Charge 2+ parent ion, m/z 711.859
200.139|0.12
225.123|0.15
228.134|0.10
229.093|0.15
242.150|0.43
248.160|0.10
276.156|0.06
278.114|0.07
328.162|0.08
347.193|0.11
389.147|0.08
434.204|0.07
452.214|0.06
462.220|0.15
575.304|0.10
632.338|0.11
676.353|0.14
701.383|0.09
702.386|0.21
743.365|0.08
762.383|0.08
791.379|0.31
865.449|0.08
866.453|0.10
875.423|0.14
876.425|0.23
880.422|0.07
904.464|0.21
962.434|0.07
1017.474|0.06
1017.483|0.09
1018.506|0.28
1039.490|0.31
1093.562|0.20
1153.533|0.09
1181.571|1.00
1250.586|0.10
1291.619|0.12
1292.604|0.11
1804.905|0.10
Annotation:
* 276.156 = y2+
* 347.193 = y3+
* 462.220 = y4+
* 575.304 = y5+
* 676.353 = y6+
* 791.379 = y7+
* 904.464 = y8+
* 1018.506 = y9+
* 1181.571 = y10+
* 242.150 = b2+
* 632.338 = b5+
* 1291.619 = y11-H2O+
* 1292.604 = y11-NH3+
* 225.123 = b2-NH3+
* 200.139 = NL-CO internal
* 228.134 = NL internal
* 278.114 = YN internal
Proposed sequence: IQYNLDTIDAEK
Certainty: 0.99
Modifications: none | Calculated mass: 1421.7038 Da | Matched intensity: 58% | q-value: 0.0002 | Source protein: Nucleoporin NUP133 (NUP133, P36161)

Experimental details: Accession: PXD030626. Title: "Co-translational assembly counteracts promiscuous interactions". Sample from Saccharomyces cerevisiae. The sample: material: affinity pull-down eluate. Digested with trypsin. Instrument for these spectra: Orbitrap Fusion Lumos. Multiply charged fragments may be listed at their singly charged m/z, since the data were charge-deconvoluted.